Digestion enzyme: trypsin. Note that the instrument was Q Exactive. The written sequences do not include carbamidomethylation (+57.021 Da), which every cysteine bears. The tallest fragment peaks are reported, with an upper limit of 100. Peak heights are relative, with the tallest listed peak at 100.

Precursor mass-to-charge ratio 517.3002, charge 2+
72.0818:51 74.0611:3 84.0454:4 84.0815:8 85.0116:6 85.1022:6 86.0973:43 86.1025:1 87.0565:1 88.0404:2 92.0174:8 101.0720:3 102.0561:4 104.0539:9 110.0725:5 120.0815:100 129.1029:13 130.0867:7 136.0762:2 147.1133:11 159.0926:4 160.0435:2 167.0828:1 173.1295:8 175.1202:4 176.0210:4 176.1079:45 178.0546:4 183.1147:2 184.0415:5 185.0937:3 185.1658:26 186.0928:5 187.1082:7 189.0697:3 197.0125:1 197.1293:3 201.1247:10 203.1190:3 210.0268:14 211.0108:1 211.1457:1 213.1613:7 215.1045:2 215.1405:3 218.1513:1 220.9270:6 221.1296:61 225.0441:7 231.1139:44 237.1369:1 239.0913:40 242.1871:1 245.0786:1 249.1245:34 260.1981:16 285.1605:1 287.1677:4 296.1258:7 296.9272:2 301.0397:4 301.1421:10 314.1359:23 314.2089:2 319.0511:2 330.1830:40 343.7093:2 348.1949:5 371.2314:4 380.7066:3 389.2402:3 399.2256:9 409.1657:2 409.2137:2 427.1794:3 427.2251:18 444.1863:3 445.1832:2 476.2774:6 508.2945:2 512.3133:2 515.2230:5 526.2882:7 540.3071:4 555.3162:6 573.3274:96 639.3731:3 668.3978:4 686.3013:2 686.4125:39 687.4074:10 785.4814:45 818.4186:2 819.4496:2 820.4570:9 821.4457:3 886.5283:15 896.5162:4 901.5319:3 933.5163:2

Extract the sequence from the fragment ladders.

Taking the precursor at m/z 517.3002 with its charge of 2+, we get a neutral mass of 1032.586 Da.

y series from the C-terminal end, starting value H2O + H+ (19.018):
y1 147.1133: +128.0955 = K
y2 260.1981: +113.0848 = L/I
y3 389.2402: +129.0421 = E
y4 476.2774: +87.0372 = S
y5 573.3274: +97.0500 = P
y6 686.4125: +113.0851 = L/I
y7 785.4814: +99.0689 = V
y8 886.5283: +101.0469 = T
From the last y ion up to MH+: 147.06 = F

Take a proton (1.007) as the start and read the b series from the N-terminus:
b2 249.1245: +248.1172 = a mass that would fit F + T
b3 348.1949: +99.0704 = V

Matched peptide: FTVLPSEIK. Calculated mass: 1032.586 Da. The masses do not tell L from I, so that choice is not read from the ladders.

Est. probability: 99%
What each peak is: 147.1133 -> y1; 260.1981 -> y2; 389.2402 -> y3; 476.2774 -> y4; 573.3274 -> y5; 287.1677 -> y5(2+); 686.4125 -> y6; 343.7093 -> y6(2+); 785.4814 -> y7; 886.5283 -> y8; 249.1245 -> b2; 348.1949 -> b3; 129.1029 -> y1-18; 130.0867 -> y1-17; 242.1871 -> y2-18; 371.2314 -> y3-18; 555.3162 -> y5-18; 668.3978 -> y6-18; 231.1139 -> b2-18; 330.1830 -> b3-18; 221.1296 -> a2; 508.2945 -> parent-18(2+); 167.0828 -> internal PS-18; 173.1295 -> internal TV-28; 183.1147 -> internal TV-18; 185.0937 -> internal PS; 185.1658 -> internal VL-28; 201.1247 -> internal TV; 211.1457 -> internal LP; 213.1613 -> internal VL; 296.1258 -> internal PSE-18; 314.1359 -> internal PSE; 314.2089 -> internal TVL; 72.0818 -> Imm-V; 74.0611 -> Imm-T; 84.0454 -> Imm-E-18; 84.0815 -> Imm-K-17; 86.0973 -> Imm-L/I; 102.0561 -> Imm-E; 120.0815 -> Imm-F